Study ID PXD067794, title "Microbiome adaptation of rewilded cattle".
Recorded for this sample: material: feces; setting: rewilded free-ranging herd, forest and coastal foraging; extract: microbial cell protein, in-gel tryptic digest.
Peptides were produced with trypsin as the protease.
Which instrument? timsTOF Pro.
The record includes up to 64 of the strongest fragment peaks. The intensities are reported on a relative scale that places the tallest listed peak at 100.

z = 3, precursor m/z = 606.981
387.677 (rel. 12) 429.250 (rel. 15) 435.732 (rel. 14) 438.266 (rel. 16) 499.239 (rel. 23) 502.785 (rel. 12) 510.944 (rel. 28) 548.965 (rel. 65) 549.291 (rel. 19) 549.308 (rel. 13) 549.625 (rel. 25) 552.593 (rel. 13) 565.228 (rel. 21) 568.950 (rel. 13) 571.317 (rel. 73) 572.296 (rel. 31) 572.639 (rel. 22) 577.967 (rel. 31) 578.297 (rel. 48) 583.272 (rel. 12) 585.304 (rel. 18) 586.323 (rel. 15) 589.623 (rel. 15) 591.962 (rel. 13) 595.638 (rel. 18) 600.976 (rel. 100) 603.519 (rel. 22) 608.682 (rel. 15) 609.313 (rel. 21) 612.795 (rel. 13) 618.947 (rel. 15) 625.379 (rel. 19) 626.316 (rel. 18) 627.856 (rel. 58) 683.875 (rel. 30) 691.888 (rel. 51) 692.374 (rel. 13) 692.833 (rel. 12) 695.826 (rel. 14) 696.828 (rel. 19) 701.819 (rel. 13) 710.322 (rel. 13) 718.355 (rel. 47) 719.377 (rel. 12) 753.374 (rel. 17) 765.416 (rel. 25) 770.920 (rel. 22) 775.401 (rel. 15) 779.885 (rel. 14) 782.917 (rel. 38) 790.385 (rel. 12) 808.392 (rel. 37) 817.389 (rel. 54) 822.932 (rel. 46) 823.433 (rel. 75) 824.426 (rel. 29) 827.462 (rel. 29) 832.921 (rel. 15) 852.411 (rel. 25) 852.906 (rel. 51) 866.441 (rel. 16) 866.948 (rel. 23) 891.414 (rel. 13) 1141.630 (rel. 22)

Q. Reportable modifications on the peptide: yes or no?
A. Modifications to report: none.

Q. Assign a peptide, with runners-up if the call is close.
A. SSDFQLHELHSHLLR (firm, 99%)

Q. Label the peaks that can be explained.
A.
625.379: y5+
438.266: y7++
502.785: y8++
1141.630: y9+
571.317: y9++
627.856: y10++
691.888: y11++
765.416: y12++
822.932: y13++
866.441: y14++
577.967: y14+++
565.228: b5+
600.976: precursor-H2O+++
578.297: y14+++ 13C
823.433: y13++ 13C
866.948: y14++ 13C